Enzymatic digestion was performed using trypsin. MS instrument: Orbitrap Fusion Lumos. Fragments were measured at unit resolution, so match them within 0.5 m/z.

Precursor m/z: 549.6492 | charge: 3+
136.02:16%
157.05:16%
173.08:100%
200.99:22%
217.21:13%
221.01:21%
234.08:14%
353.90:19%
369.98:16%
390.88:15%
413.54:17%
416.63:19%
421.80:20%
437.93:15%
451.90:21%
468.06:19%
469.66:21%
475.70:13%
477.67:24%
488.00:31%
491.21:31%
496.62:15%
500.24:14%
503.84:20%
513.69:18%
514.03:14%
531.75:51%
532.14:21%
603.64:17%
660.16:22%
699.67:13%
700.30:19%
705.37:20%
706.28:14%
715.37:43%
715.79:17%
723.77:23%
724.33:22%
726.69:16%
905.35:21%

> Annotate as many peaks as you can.
a2	173.08
b2	200.99
y2	234.08
y5	491.21
y12++	603.64
y13++	660.16
y7	705.37
y14++	723.77
y9	905.35

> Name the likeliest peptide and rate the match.
TVQIDGKTVTLSGISK (confidence 99%)

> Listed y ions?
y2, y5, y7, y9, y12, y13 and y14.

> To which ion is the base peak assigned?
That peak, m/z 173.08, is a2: the first 2 residues (TV), charge 1+, minus CO.

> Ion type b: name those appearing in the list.
b2.